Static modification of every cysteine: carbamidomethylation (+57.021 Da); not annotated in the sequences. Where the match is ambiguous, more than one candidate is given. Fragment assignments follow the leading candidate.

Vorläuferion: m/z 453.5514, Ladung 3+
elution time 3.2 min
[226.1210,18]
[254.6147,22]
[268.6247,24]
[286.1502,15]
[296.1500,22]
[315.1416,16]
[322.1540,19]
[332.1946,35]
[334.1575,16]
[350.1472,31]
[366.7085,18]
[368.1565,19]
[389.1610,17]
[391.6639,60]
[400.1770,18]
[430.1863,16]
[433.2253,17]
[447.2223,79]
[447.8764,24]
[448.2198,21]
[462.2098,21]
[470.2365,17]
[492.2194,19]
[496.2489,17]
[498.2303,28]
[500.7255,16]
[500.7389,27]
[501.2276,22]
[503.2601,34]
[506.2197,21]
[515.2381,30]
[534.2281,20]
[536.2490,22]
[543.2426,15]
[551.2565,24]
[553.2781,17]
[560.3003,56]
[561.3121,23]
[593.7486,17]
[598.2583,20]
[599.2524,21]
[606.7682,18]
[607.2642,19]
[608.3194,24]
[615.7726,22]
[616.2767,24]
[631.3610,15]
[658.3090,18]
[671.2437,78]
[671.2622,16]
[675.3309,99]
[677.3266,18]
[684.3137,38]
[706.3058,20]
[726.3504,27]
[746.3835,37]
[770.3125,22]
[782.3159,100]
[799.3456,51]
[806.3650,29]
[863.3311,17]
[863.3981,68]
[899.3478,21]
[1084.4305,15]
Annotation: 332.1946 y3, 447.2223 y4, 560.3003 y5, 675.3309 y6, 806.3650 y7, 863.3981 y8, 500.7255 y9(2+), 334.1575 y9(3+), 551.2565 y10(2+), 615.7726 y11(2+), 496.2489 b4, 553.2781 b5, 684.3137 b6, 799.3456 b7, 400.1770 b7(2+), 606.7682 b11(2+), 430.1863 y4-NH3, 658.3090 y6-NH3, 492.2194 y9-NH3(2+), 607.2642 y11-NH3(2+), 536.2490 b5-NH3, 268.6247 b5-NH3(2+), 782.3159 b7-NH3, 391.6639 b7-NH3(2+), 534.2281 b10-NH3(2+), 598.2583 b11-NH3(2+), 447.8764 prec-NH3(3+), 350.1472 int. ETH-H2O, 368.1565 int. ETH, 616.2767 y11(2+) M+1
Shortlist: {"KETHGMDIDGQK": "firm"}
Mods: none | Calculated monoisotopic mass: 1357.6296 Da | Mass error: +2.0 ppm | Backbone bonds with an ion: 10 of 11 | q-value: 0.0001 | Precursor neutral mass: 1357.632 Da | Residues the ladder does not order: G10-Q11

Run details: Taxon: Adineta vaga. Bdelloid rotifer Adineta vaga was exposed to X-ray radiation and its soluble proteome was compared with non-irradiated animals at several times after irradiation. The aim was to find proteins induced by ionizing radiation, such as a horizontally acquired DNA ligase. Sample details: material: whole animal soluble protein extract. Digestion protease: trypsin. Spectra from timsTOF Pro.